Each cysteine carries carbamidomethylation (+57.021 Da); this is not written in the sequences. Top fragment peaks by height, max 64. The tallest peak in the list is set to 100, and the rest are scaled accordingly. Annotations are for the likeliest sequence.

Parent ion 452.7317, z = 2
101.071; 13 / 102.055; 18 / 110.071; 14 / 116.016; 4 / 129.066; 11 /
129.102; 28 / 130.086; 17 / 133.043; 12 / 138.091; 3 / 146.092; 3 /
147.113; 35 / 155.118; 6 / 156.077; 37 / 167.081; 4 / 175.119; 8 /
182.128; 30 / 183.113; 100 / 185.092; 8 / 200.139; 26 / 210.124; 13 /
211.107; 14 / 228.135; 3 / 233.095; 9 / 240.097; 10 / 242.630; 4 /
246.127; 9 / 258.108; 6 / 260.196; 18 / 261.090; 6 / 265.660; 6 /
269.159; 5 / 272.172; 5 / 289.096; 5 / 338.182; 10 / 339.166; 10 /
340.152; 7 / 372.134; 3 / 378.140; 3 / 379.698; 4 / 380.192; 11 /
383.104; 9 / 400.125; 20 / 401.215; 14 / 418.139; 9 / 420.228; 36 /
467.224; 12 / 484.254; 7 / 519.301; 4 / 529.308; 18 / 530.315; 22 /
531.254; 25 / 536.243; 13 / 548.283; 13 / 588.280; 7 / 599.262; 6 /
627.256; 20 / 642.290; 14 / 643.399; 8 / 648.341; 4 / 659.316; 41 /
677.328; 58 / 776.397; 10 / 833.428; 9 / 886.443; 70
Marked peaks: {"y1 +K": 147.113, "y2 +L": 260.196, "y3 +C": 420.228, "y4 +Q": 548.283, "y5 +E": 677.328, "y5++": 339.166, "y6 +V": 776.397, "b2 +QV": 228.135, "y1-H2O": 129.102, "y1-NH3": 130.086, "y4-NH3": 531.254, "y5-H2O": 659.316, "y6-H2O++": 379.698, "y6-NH3++": 380.192, "b2-H2O": 210.124, "b2-NH3": 211.107, "b3-NH3": 340.152, "b4-H2O": 467.224, "b5-H2O": 627.256, "a1": 101.071, "a2": 200.139, "internal EQC": 418.139, "imm(E)": 102.055, "imm(C(cam))": 133.043}
Top hit: QVEQCLK
Chance of being right: 0.99
PTMs: only the fixed ones; Chemical formula: C37H65N11O13S; Calculated mass: 903.4484 Da; Cleavages seen: 6 of 6; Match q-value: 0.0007; Measured neutral mass: 903.449 Da; Residues the ladder does not order: none

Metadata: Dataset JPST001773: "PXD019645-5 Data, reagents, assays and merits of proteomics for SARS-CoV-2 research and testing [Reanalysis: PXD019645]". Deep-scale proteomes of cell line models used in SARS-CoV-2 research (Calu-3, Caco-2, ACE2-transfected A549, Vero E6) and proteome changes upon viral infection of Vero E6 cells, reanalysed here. The digesting enzyme was trypsin. Spectra from Orbitrap Fusion Lumos.